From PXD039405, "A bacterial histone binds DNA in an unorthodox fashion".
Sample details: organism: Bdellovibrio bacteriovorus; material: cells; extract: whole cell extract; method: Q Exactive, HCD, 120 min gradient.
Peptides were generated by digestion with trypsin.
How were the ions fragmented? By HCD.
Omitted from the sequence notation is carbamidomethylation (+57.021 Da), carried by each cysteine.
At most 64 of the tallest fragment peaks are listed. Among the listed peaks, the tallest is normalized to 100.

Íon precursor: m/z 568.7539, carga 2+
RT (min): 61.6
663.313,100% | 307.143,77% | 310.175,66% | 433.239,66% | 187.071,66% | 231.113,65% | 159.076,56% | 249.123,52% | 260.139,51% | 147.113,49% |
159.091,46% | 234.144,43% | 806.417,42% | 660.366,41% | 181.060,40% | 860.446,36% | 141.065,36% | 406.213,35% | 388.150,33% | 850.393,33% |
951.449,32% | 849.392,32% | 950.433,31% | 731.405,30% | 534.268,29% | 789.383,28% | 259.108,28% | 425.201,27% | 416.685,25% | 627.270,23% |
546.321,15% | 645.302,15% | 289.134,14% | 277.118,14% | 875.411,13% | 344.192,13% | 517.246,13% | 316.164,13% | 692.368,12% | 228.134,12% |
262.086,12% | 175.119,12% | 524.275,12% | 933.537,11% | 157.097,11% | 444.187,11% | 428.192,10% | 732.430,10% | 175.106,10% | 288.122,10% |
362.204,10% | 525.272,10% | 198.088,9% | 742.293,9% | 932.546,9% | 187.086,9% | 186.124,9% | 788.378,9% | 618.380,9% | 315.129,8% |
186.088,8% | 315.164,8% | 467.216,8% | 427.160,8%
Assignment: GETWEQVCK (99%)
Mods: only the fixed ones; Theoretical neutral mass: 1135.4968 Da; Precursor mass error: -3.1 ppm; Explained intensity: 40%; Precursor neutral mass: 1135.493 Da; Residues the ladder does not order: G1-E2
Assigned peaks: y1 147.113; a2 159.076; immonium W 159.091; b2 187.071; b3 288.122; y2-H2O 289.134; y2 307.143; y3 406.213; y6-NH3^2 416.685; y6^2 425.201; internal-WEQ 444.187; y7-NH3^2 467.216; y4-NH3 517.246; y4 534.268; y5-H2O 645.302; y5 663.313; y6 849.392; y6 M+1 850.393; y7 950.433
Likely co-fragmented peptide: EFEANIAQSK/2 at m/z 568.78, with y2 234.144; b2 277.118; y3 362.204; y4 433.239; y5 546.321; y6 660.366; y7 731.405; y8 860.446